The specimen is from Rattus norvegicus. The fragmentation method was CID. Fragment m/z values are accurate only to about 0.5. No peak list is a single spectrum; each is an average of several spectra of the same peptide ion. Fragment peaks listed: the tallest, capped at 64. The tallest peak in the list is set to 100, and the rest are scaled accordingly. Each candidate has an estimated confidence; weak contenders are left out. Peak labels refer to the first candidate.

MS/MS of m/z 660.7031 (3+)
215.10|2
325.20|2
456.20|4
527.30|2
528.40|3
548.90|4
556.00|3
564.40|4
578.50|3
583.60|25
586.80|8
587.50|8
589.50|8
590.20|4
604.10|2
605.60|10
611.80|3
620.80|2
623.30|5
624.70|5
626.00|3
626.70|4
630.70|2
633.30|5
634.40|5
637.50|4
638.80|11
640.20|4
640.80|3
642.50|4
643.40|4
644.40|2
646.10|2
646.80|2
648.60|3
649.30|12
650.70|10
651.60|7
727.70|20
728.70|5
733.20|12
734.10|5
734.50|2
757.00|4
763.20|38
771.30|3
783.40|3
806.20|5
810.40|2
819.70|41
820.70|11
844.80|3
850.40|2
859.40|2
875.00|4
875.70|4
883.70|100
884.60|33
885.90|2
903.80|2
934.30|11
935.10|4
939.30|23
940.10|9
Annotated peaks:
783.40,y(7)
548.90,y(10)++
605.60,y(11)++
727.70,y(13)++
763.20,y(14)++
819.70,y(15)++
883.70,y(16)++
589.50,y(16)+++
934.30,y(17)++
215.10,b(2)
456.20,b(4)
527.30,b(5)
771.30,b(7)
325.20,b(3)-H2O
Possible peptides: {"LTQLAMLLAEISNVAHQK": 0.90}
Modifications: none
Elemental formula: C87H150N24O26S
Bond coverage: 8 of 17
Residues whose order the peaks leave open: M6-L7, A9-I11, S12-K18